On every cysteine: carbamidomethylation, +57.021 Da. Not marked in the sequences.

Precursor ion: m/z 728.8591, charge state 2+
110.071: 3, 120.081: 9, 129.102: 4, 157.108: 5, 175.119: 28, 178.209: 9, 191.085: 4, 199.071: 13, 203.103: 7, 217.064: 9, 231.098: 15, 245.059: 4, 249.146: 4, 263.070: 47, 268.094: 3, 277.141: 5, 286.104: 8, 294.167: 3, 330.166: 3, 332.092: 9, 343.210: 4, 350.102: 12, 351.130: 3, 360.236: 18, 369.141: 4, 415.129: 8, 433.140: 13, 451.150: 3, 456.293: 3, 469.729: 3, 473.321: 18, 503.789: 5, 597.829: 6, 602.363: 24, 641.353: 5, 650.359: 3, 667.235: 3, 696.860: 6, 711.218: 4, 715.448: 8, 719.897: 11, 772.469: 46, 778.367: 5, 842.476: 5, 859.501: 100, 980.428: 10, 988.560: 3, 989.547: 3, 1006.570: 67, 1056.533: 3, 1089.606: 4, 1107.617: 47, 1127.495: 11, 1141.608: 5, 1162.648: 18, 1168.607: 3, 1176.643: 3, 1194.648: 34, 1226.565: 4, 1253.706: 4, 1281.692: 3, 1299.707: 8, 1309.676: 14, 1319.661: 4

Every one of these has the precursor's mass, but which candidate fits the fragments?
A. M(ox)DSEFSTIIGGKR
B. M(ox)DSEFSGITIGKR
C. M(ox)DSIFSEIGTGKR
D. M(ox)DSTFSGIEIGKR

Option D: M(ox)DSTFSGIEIGKR. Count the b and y ions that match: 8 for A, 9 for B, 8 for C and 16 for D.

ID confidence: 99%
Annotated peaks: 175.119 is y1+, 360.236 is y3+, 473.321 is y4+, 602.363 is y5+, 715.448 is y6+, 772.469 is y7+, 859.501 is y8+, 1006.570 is y9+, 503.789 is y9++, 1107.617 is y10+, 1194.648 is y11+, 597.829 is y11++, 1309.676 is y12+, 263.070 is b2+, 350.102 is b3+, 451.150 is b4+, 157.108 is y1-H2O+, 343.210 is y3-NH3+, 456.293 is y4-NH3+, 842.476 is y8-NH3+, 988.560 is y9-H2O+, 989.547 is y9-NH3+, 1089.606 is y10-H2O+, 1176.643 is y11-H2O+, 199.071 is b2-CH4SO+, 245.059 is b2-H2O+, 286.104 is b3-CH4SO+, 332.092 is b3-H2O+, 433.140 is b4-H2O+, 667.235 is b6-H2O+, 696.860 is precursor-CH4SO++, 120.081 is imm(F)